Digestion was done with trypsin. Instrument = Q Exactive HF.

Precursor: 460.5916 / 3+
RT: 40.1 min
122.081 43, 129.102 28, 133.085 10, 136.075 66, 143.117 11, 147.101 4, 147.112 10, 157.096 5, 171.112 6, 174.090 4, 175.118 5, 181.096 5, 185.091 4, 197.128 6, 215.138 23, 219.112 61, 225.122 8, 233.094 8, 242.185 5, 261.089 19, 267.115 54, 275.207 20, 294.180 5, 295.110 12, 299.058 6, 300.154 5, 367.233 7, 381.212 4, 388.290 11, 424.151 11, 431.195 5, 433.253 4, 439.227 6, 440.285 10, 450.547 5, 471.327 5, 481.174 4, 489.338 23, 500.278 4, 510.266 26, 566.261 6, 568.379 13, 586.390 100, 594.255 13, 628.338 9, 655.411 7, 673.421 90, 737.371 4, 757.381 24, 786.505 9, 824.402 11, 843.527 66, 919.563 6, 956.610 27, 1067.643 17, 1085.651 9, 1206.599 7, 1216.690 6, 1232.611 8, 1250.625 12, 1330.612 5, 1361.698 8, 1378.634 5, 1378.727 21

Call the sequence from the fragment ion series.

The precursor at m/z 460.5916 with charge 3+ has a neutral mass of 1378.753 Da.

y series read C-terminus first; origin at water plus a proton (19.018):
y1 147.112: +128.094 = K
y2 275.207: +128.095 = K
y3 388.290: +113.083 = L/I
y4 489.338: +101.048 = T
y5 586.390: +97.052 = P
y6 673.421: +87.031 = S
y7 786.505: +113.084 = L/I
y8 843.527: +57.022 = G
y9 956.610: +113.083 = L/I
y10 1085.651: +129.041 = E
y11 1216.690: +131.039 = M
From the end of the y ladder to the whole peptide (MH+): 163.07 = Y

b series, read from the N-terminus, beginning at a proton (1.007):
b2 295.110: +294.103 = a gap consistent with F + M(+15.99), or M + Y
b3 424.151: +129.041 = E
b5 594.255: +170.104 = a gap consistent with A + V, or G + L/I

This spectrum was matched to YMELGISPTIKK, which has a computed mass of 1378.753 Da. The mass differences alone cannot distinguish L from I.

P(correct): 0.99
Identified fragments: 147.112 = y(1), 275.207 = y(2), 388.290 = y(3), 489.338 = y(4), 586.390 = y(5), 673.421 = y(6), 786.505 = y(7), 843.527 = y(8), 956.610 = y(9), 1085.651 = y(10), 1216.690 = y(11), 295.110 = b(2), 424.151 = b(3), 594.255 = b(5), 129.102 = y(1)-H2O, 471.327 = y(4)-H2O, 568.379 = y(5)-H2O, 655.411 = y(6)-H2O, 1067.643 = y(10)-H2O, 267.115 = a(2), 566.261 = a(5), 143.117 = internal-LG-CO, 157.096 = internal-SP-CO, 171.112 = internal-LG, 185.091 = internal-SP, 197.128 = internal-TI-H2O, 215.138 = internal-TI, 233.094 = internal-ME-CO, 242.185 = internal-IK, 261.089 = internal-ME, 300.154 = internal-ELG, 431.195 = internal-MELG, 440.285 = internal-PTIK, 136.075 = Y immonium